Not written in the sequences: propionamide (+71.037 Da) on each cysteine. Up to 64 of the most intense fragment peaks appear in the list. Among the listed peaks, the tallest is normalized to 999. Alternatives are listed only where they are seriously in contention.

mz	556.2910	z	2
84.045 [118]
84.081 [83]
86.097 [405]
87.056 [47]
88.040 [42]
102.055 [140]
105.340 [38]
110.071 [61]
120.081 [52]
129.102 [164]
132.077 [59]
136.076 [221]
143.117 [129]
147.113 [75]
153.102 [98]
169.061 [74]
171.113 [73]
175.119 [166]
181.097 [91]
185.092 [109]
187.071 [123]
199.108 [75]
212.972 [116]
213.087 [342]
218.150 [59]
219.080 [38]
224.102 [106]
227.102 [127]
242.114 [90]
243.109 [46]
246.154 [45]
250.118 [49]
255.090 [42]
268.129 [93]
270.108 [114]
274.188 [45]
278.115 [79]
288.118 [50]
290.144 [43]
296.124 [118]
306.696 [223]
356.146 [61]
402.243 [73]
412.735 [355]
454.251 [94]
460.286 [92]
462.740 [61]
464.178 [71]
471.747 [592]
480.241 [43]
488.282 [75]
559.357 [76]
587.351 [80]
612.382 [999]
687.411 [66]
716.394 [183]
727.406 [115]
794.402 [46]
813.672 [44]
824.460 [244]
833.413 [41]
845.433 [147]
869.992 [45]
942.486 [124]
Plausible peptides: {"EGTPDPLQVR": "99%"}
Modified residues: none
Elemental formula: C47H78N14O17
Calculated mass: 1110.5669 Da
Precursor mass error: +0.5 ppm
Intensity explained: 50%
Bond coverage: 7 of 9
Protein match: Aminopeptidase NAALADL1 (NAALADL1, A6QPB7)
Protein's organism: Bos taurus
Observed mass: 1110.567 Da
Ions assigned:
84.045 [118] imm E-H2O
84.081 [83] ?
86.097 [405] imm L/I
87.056 [47] ?
88.040 [42] imm D
102.055 [140] a1
105.340 [38] ?
110.071 [61] ?
120.081 [52] ?
129.102 [164] ?
132.077 [59] ?
136.076 [221] ?
143.117 [129] ?
147.113 [75] ?
153.102 [98] ?
169.061 [74] b2-H2O
171.113 [73] ?
175.119 [166] y1
181.097 [91] int(TP-H2O)
185.092 [109] int(PD-CO)
187.071 [123] b2
199.108 [75] int(TP)
212.972 [116] ?
213.087 [342] int(PD)
218.150 [59] ?
219.080 [38] ?
224.102 [106] ?
227.102 [127] ?
242.114 [90] ?
243.109 [46] ?
246.154 [45] ?
250.118 [49] ?
255.090 [42] ?
268.129 [93] ?
270.108 [114] b3-H2O
274.188 [45] y2
278.115 [79] ?
288.118 [50] b3
290.144 [43] ?
296.124 [118] ?
306.696 [223] y5++
356.146 [61] ?
402.243 [73] y3
412.735 [355] y7++
454.251 [94] y8-H2O++
460.286 [92] ?
462.740 [61] ?
464.178 [71] ?
471.747 [592] ?
480.241 [43] ?
488.282 [75] ?
559.357 [76] ?
587.351 [80] ?
612.382 [999] y5
687.411 [66] ?
716.394 [183] ?
727.406 [115] y6
794.402 [46] ?
813.672 [44] ?
824.460 [244] y7
833.413 [41] ?
845.433 [147] ?
869.992 [45] ?
942.486 [124] ?
Likely also present: AVPEEVELAR, charge 2, m/z 556.80; its peaks: b2 171.113, y2 246.154, y4 488.282, y5 587.351, y6 716.394, y7 845.433, y8 942.486

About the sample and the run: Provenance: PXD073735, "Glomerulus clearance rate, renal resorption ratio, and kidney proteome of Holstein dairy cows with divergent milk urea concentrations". The sample was taken from Bos taurus. Conditions of this sample: strain: German Holstein; material: kidney cortex and medulla; medium: total mixed ration, 15% crude protein. The digesting enzyme was trypsin. Spectra were acquired on Q Exactive HF.